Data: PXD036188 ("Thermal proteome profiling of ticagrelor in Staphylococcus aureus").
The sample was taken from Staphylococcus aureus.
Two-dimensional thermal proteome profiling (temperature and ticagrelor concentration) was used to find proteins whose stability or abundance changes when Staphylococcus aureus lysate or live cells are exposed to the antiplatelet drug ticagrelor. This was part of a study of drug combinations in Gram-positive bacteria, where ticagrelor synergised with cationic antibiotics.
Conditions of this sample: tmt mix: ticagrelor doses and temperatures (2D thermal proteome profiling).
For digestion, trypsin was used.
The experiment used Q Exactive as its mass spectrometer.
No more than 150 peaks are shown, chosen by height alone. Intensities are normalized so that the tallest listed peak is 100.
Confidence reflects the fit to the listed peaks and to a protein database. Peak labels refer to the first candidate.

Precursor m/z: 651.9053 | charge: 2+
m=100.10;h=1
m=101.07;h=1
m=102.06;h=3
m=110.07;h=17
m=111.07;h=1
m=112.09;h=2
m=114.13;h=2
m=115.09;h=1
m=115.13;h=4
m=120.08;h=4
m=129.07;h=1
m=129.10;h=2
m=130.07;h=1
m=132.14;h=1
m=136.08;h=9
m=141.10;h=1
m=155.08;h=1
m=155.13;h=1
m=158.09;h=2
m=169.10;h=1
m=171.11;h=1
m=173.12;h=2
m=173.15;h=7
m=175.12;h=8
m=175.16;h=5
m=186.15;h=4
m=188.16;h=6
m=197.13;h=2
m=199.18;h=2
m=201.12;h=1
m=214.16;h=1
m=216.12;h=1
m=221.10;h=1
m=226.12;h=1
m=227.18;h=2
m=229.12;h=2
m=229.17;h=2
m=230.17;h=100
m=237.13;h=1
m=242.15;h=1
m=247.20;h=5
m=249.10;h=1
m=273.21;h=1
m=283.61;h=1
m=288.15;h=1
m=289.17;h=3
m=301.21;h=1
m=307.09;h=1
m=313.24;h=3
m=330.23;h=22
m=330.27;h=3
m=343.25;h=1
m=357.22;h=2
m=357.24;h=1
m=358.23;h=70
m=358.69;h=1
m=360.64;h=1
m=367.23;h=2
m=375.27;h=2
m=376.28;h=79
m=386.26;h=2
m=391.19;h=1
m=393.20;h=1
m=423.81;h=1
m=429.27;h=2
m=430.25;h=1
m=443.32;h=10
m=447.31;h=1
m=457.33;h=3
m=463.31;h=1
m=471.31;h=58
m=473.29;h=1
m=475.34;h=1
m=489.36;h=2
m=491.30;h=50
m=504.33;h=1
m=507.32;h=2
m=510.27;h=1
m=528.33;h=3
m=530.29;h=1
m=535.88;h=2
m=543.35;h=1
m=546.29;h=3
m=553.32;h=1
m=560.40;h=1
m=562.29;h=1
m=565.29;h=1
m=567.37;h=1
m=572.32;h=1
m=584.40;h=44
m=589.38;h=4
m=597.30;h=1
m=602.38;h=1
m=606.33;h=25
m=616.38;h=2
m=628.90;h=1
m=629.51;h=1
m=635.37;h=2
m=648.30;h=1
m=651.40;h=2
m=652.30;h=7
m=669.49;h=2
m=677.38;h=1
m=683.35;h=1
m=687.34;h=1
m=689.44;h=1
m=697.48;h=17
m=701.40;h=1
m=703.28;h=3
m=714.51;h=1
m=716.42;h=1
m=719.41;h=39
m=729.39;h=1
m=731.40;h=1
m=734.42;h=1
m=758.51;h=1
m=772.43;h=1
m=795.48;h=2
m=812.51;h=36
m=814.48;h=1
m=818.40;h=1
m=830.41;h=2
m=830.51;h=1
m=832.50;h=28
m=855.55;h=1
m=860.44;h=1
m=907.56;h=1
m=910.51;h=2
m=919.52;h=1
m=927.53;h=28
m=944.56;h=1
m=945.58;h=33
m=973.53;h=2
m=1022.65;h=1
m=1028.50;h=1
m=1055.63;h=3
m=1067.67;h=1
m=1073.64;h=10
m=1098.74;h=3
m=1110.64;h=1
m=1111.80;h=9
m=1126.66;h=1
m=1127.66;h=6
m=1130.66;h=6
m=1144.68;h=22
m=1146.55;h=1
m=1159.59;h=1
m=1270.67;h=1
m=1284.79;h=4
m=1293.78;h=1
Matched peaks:
| m/z | ion |
|---|---|
| 101.07 | Q immonium |
| 199.18 | internal LI-CO |
| 201.12 | internal LD-CO |
| 227.18 | internal LI |
| 229.12 | internal LD |
| 230.17 | whole tag |
| 330.23 | a1 |
| 358.23 | b1 |
| 376.28 | y1 |
| 443.32 | a2 |
| 471.31 | b2 |
| 473.29 | y6++ |
| 491.30 | y2 |
| 567.37 | b3-NH3 |
| 584.40 | b3 |
| 606.33 | y3 |
| 669.49 | a4 |
| 697.48 | b4 |
| 701.40 | y4-H2O |
| 719.41 | y4 |
| 795.48 | b5-NH3 |
| 812.51 | b5 |
| 814.48 | y5-H2O |
| 832.50 | y5 |
| 910.51 | b6-NH3 |
| 927.53 | b6 |
| 945.58 | y6 |
Plausible peptides:
1) (tmt)-QLILDDK(tmt) | confident
Mods: a TMT 6/10/11-plex tag on the N-terminus and a TMT 6/10/11-plex tag on K7 | Molecular formula: C53[13C]8H105N11[15N]2O17 | Monoisotopic mass: 1301.7960 Da | Explained intensity: 70% | Backbone bonds with an ion: 6 of 6 | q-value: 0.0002 | Order not shown by the fragments: none